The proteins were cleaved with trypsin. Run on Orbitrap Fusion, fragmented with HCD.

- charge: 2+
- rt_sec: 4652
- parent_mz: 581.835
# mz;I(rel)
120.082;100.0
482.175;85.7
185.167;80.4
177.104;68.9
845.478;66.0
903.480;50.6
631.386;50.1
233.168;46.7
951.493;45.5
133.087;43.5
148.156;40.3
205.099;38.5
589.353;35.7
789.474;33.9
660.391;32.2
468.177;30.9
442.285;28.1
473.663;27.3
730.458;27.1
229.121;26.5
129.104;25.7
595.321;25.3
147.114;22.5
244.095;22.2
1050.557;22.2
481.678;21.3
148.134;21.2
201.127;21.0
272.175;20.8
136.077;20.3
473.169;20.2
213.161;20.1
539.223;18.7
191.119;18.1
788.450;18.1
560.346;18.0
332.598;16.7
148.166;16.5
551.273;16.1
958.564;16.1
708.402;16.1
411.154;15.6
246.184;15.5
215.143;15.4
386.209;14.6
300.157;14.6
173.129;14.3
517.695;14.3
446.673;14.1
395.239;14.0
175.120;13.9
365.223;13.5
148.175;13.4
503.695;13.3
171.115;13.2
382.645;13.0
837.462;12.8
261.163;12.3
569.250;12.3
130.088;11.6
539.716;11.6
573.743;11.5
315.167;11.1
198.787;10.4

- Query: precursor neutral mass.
  1161.655 Da [(m/z − 1.00728) × 2].

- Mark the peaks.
  y1 at 147.114 | y2 at 246.184 | y5 at 560.346 | y6 at 631.386 | y7 at 730.458 | y8 at 845.478 | y9 at 958.564 | b2 at 205.099 | y1-H2O at 129.104 | y1-NH3 at 130.088 | a2 at 177.104 | int(SNL) at 315.167 | int(ASNL) at 386.209 | imm F at 120.082

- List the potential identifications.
  GFIDVASNLVK, 99%

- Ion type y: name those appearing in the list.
  y1, y2, y5, y6, y7, y8 and y9.

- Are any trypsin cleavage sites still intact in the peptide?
  None were missed.

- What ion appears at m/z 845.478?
  Assignment for m/z 845.478: y8, i.e. the last 8 residues (DVASNLVK), charge 1+.

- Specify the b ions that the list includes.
  b2.